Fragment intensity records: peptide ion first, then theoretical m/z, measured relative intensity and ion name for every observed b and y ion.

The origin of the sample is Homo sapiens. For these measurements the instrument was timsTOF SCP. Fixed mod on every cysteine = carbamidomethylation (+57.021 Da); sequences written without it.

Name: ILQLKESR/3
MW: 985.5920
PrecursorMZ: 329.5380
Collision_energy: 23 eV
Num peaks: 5
262.151 77 y2
391.194 66 y3
519.289 62 y4
632.373 100 y5
760.431 49 y6

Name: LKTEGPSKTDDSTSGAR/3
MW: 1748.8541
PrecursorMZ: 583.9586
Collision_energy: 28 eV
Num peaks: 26
242.186 37 b2
303.178 54 y3
343.234 45 b3
390.210 36 y4
455.199 52 y9++
471.766 57 b9++
472.277 39 b4
491.257 37 y5
529.280 40 b10++
529.298 31 b5
562.763 50 y11++
578.289 100 y6
586.793 36 b11++
611.289 40 y12++
630.309 45 b12++
639.800 40 y13++
680.833 33 b13++
693.316 24 y7
704.321 34 y14++
713.383 46 b7
754.845 78 y15++
808.343 7 y8
818.892 42 y16++
841.478 36 b8
909.391 27 y9
1037.486 6 y10

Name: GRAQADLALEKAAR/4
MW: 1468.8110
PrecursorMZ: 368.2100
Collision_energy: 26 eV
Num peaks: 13
214.130 86 b2
285.167 52 b3
287.669 68 y5++
317.193 55 y3
344.211 66 y6++
379.730 47 y7++
413.226 40 b4
445.288 39 y4
529.304 30 y10++
574.331 100 y5
599.290 44 b6
687.415 40 y6
758.452 47 y7

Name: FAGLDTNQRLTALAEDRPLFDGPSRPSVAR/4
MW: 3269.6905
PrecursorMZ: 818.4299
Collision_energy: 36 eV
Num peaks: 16
246.156 43 y2
276.134 32 b3
343.209 35 y6++
345.224 8 y3
432.257 22 y4
463.762 100 y9++
504.245 7 b5
529.309 38 y5
605.293 8 b6
685.410 16 y6
699.878 20 y13++
701.378 30 b13++
777.929 45 y14++
835.442 21 y15++
926.517 28 y9
1173.098 11 b21++

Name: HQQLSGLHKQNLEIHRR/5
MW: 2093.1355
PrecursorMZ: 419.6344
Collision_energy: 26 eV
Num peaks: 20
234.643 23 y3++
266.125 26 b2
291.185 75 y4++
331.220 23 y2
355.706 44 y5++
394.183 50 b3
412.248 52 y6++
451.236 23 b8++
468.279 28 y3
469.270 57 y7++
507.267 28 b4
533.299 100 y8++
581.363 10 y4
597.347 62 y9++
665.876 35 y10++
710.406 20 y5
722.418 30 y11++
750.929 29 y12++
823.490 26 y6
1065.591 24 y8

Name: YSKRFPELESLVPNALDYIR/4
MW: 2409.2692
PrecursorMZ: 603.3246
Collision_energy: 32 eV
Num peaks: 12
451.266 22 y3
481.259 88 y8++
566.293 64 y4
619.314 100 b10++
675.856 86 b11++
679.377 58 y5
682.367 40 b5
725.390 68 b12++
750.414 44 y6
864.457 11 y7
908.462 42 b7
961.510 67 y8

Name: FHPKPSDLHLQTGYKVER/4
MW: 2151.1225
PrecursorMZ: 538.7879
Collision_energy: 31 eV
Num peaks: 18
285.135 65 b2
304.162 14 y2
403.230 100 y3
490.762 29 y8++
530.272 49 b9++
531.325 66 y4
547.304 65 y9++
615.833 32 y10++
694.388 21 y5
729.889 52 y12++
809.394 41 b7
811.410 24 b14++
821.931 41 y14++
852.457 46 y7
885.979 51 y15++
934.505 24 y16++
980.516 46 y8
1093.600 42 y9

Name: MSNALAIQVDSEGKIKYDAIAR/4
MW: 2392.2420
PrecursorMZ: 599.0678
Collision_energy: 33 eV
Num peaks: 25
246.156 33 y2
333.123 51 b3
359.240 19 y3
404.160 40 b4
430.277 69 y4
475.277 17 y8++
517.244 50 b5
539.324 27 y9++
545.304 28 y5
567.835 36 y10++
588.281 38 b6
632.356 21 y11++
675.872 91 y12++
701.365 11 b7
708.367 38 y6
733.386 60 y13++
782.920 100 y14++
829.424 53 b8
836.462 39 y7
846.949 55 y15++
903.491 21 y16++
949.547 36 y8
1077.641 13 y9
1134.663 4 y10
1263.706 7 y11

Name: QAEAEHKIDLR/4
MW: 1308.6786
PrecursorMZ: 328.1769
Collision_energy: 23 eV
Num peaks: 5
288.203 40 y2
403.230 50 y3
516.314 79 y4
644.409 100 y5
781.468 17 y6

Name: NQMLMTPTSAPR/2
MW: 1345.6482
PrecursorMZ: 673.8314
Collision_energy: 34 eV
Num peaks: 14
243.109 59 b2
272.172 19 y2
343.209 31 y3
374.149 88 b3
430.241 30 y4
487.233 28 b4
531.289 10 y5
618.274 20 b5
628.341 100 y6
719.321 19 b6
729.389 33 y7
860.429 30 y8
973.514 47 y9
1104.554 32 y10

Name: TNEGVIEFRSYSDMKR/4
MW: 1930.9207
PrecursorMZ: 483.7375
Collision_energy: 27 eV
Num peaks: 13
216.098 35 b2
217.631 52 y3++
303.214 31 y2
345.140 8 b3
434.254 62 y3
549.281 52 y4
595.293 40 y9++
636.313 60 y5
659.814 100 y10++
716.356 66 y11++
743.357 30 b7
794.401 61 y13++
886.409 30 y7

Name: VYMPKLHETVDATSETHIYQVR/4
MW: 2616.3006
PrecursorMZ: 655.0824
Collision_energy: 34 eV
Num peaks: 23
263.139 75 b2
402.246 45 y3
408.230 79 y6++
458.754 83 y7++
565.309 80 y4
566.791 72 y9++
617.315 36 y10++
652.833 100 y11++
657.332 52 b11++
678.393 44 y5
710.347 61 y12++
743.374 31 b13++
759.881 44 y13++
786.890 36 b14++
810.405 58 y14++
815.452 37 y6
851.411 51 b15++
869.470 18 b7
874.926 44 y15++
916.500 38 y7
943.456 54 y16++
999.998 39 y17++
1045.542 18 y8

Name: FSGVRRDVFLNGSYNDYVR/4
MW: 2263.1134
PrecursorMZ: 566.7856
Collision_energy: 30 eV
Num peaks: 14
274.187 42 y2
352.204 54 b6++
409.717 71 b7++
437.251 59 y3
459.251 63 b8++
532.785 60 b9++
552.278 45 y4
589.327 65 b10++
646.349 100 b11++
666.321 8 y5
674.860 42 b12++
718.376 54 b13++
799.907 60 b14++
829.384 16 y6

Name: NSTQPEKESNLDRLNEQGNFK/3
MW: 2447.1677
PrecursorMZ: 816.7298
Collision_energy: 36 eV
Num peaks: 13
294.181 45 y2
303.130 29 b3
431.188 47 b4
465.246 38 y4
593.304 33 y5
722.347 41 y6
750.358 38 b13++
767.884 36 y13++
832.405 18 y14++
836.390 20 y7
896.453 39 y15++
928.443 37 b16++
1009.500 100 y17++